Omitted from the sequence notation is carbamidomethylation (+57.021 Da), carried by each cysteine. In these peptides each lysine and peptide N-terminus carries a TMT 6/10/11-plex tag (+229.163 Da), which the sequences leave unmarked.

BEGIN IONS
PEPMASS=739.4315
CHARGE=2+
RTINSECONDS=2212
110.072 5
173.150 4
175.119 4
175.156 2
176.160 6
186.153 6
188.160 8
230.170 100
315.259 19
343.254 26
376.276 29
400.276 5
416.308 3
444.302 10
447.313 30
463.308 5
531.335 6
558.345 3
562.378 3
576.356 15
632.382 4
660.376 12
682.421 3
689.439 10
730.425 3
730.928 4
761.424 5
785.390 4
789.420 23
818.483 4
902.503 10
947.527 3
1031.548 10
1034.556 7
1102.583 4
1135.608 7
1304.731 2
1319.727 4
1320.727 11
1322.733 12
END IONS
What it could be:
1. LTSEEIEAK | 99%
Modified residues: only the fixed ones
Monoisotopic mass: 1476.8441 Da
Error: +2.9 ppm
Intensity explained: 80%
Bond coverage: 8 of 8
Protein: Cullin-5 (Cul5, Q9D5V5)
Neutral mass: 1476.848 Da
Order not fixed by the main ion series: none
Explained peaks: 230.17 (tag ion) | 447.31 (y2) | 376.28 (y1) | 343.25 (b1) | 789.42 (b5) | 315.26 (a1) | 576.36 (y3) | 660.38 (b4) | 902.50 (b6) | 1031.55 (b7) | 689.44 (y4) | 444.30 (b2) | 1135.61 (y8) | 1034.56 (y7) | 531.34 (b3) | 761.42 (a5) | 818.48 (y5) | 632.38 (a4) | 730.93 (parent-H2O++ M+1) | 1102.58 (b8) | 730.43 (parent-H2O++) | 558.35 (y3-H2O) | 947.53 (y6) | 416.31 (a2)

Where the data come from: Biological source: Mus musculus. Sample conditions: strain: C57BL/6 background; material: tibialis anterior muscle; health: mixed: healthy and Duchenne muscular dystrophy models; time: 80 weeks of age; multiplexed genotypes: wild type, mdx, mdx52 (3 mice each); fraction: IEF fraction 35. Protein digestion was performed with trypsin. The spectra come from Q Exactive, and fragmentation was by HCD.